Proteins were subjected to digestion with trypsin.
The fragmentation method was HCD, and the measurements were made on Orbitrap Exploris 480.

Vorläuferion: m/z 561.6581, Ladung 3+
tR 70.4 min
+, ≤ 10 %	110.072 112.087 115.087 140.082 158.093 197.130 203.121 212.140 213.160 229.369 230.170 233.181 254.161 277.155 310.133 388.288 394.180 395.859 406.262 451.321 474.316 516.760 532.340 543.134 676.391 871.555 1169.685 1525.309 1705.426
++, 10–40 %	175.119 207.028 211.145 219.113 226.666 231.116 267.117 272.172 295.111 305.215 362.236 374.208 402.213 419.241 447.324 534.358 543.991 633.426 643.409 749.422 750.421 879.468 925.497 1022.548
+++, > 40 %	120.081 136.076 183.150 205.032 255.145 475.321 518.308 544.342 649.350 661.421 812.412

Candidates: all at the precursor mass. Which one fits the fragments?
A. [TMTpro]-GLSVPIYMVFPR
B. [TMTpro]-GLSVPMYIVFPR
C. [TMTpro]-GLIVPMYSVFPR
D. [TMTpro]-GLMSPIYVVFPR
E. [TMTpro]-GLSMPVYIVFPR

The answer is A. Totals of matched b and y ions: 12 for A, 9 for B, 6 for C, 6 for D and 6 for E.

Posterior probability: 99%
Interpreted peaks: {"175.119": "y1", "272.172": "y2", "419.241": "y3", "518.308": "y4", "649.350": "y5", "812.412": "y6", "925.497": "y7", "1022.548": "y8", "362.236": "b1", "475.321": "b2", "661.421": "b4", "871.555": "b6", "158.093": "y1-NH3", "254.161": "y2-H2O", "255.145": "y2-NH3", "402.213": "y3-NH3", "544.342": "b3-H2O", "643.409": "b4-H2O", "447.324": "a2", "534.358": "a3", "633.426": "a4", "183.150": "int. PI-CO", "197.130": "int. VP", "203.121": "int. MV-CO", "211.145": "int. PI", "231.116": "int. MV", "267.117": "int. YM-CO", "277.155": "int. IY", "295.111": "int. YM", "374.208": "int. PIY", "394.180": "int. YMV", "112.087": "immonium R-NH3", "120.081": "immonium F", "136.076": "immonium Y", "305.215": "whole tag"}